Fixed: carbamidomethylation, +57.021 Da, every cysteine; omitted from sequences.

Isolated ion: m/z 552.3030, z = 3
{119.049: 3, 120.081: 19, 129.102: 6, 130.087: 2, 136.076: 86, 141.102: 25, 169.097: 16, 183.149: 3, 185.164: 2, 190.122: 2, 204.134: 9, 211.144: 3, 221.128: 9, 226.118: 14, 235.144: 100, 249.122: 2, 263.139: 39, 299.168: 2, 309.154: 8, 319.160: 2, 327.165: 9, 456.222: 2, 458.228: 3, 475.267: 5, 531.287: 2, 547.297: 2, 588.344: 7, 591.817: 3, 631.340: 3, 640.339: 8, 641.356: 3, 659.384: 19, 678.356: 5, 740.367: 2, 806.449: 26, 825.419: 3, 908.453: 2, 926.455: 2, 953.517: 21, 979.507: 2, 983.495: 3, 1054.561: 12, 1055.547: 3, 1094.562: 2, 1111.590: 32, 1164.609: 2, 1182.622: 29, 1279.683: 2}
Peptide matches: {"YVLPAGTFFAIRDGK": "firm, 99%"}
Molecular formula: C79H119N19O20; Calculated mass: 1653.8879 Da; Explained intensity: 92%; Bond coverage: 12 of 14; Observed mass: 1653.887 Da
Peak assignments: 204.134: y2; 319.160: y3; 475.267: y4; 588.344: y5; 659.384: y6; 806.449: y7; 953.517: y8; 1054.561: y9; 1111.590: y10; 1182.622: y11; 591.817: y11^2; 1279.683: y12; 640.339: y12^2; 263.139: b2; 129.102: y1-H2O; 130.087: y1-NH3; 458.228: y4-NH3; 1094.562: y10-NH3; 547.297: y10-H2O^2; 1164.609: y11-H2O; 631.340: y12-H2O^2; 235.144: a2; 141.102: int. PA-CO; 169.097: int. PA; 183.149: int. LP-CO; 211.144: int. LP; 221.128: int. TF-CO; 226.118: int. PAG; 249.122: int. TF; 327.165: int. PAGT; 120.081: F immonium; 136.076: Y immonium

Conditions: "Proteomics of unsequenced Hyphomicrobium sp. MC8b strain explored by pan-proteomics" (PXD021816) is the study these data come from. Source species: Hyphomicrobium sp. MC8b. Sample conditions: strain: MC8b; material: cells; medium: mineral minimal medium; time: exponential phase; genome: PRJEB40967. Digestion of the proteins employed trypsin. Spectra were acquired on Q Exactive HF.